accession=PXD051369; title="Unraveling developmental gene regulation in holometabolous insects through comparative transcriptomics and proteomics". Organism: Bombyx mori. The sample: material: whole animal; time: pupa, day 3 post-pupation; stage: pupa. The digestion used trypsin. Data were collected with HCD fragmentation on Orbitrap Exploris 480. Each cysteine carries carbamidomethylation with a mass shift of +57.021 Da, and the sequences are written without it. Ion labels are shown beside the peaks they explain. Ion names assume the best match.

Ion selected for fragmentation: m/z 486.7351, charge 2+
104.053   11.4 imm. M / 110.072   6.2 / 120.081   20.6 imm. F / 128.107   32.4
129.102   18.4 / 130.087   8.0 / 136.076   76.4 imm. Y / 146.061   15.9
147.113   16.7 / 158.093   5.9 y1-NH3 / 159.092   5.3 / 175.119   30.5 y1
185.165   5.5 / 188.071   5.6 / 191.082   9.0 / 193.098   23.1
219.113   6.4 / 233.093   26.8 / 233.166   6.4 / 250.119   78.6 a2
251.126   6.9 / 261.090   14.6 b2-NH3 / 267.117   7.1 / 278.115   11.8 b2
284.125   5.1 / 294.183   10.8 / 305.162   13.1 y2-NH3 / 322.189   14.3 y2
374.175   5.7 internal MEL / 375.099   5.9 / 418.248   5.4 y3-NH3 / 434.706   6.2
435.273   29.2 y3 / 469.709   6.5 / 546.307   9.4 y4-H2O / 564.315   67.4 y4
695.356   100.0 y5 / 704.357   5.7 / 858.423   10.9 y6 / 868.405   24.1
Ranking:
* NYMELFR: 0.99
Chemical formula: C44H65N11O12S
Precursor error: +2.2 ppm
Matched intensity: 66%
Cleavages seen: 6 of 6
Observed mass: 971.456 Da
Order not fixed by the main ion series: none